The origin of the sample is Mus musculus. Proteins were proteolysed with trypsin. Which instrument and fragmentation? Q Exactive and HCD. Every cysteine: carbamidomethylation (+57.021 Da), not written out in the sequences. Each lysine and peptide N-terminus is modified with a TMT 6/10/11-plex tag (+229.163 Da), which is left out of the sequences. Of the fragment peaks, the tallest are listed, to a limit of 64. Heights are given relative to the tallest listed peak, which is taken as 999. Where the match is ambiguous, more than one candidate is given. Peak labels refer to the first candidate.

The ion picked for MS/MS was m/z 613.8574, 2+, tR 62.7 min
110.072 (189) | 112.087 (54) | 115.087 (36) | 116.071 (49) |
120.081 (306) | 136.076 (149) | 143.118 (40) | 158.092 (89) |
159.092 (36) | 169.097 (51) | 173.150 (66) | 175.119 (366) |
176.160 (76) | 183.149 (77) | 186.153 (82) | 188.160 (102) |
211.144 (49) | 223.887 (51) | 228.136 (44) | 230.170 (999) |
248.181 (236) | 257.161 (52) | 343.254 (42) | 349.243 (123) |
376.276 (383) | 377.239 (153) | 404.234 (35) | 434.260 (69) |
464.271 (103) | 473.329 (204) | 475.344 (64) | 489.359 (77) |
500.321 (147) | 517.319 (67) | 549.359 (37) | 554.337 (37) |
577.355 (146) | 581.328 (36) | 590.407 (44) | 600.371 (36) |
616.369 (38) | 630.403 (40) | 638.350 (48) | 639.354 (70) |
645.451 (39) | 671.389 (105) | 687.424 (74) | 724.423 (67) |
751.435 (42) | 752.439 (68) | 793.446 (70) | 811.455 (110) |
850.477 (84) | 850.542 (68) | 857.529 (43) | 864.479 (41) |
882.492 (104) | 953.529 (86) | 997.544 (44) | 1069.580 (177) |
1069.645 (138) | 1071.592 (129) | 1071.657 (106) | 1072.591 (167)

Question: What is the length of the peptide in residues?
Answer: It has 9 residues.

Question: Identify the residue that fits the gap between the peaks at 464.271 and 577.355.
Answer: With a residue mass of 113.084, leucine or isoleucine (L/I) matches the gap of 113.084.

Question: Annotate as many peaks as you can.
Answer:
| m/z | ion |
|---|---|
| 112.087 | imm. R-NH3 |
| 120.081 | imm. F |
| 158.092 | y1-NH3 |
| 175.119 | y1 |
| 230.170 | cleaved tag |
| 257.161 | y2-NH3 |
| 349.243 | a1 |
| 377.239 | b1 |
| 464.271 | b2 |
| 549.359 | a3 |
| 577.355 | b3 |
| 724.423 | b4 |
| 793.446 | b5-H2O |
| 811.455 | b5 |
| 850.477 | y8 |
| 864.479 | b6-H2O |
| 882.492 | b6 |
| 953.529 | b7 |

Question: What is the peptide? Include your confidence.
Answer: {"FSLFSAAVR": 0.99}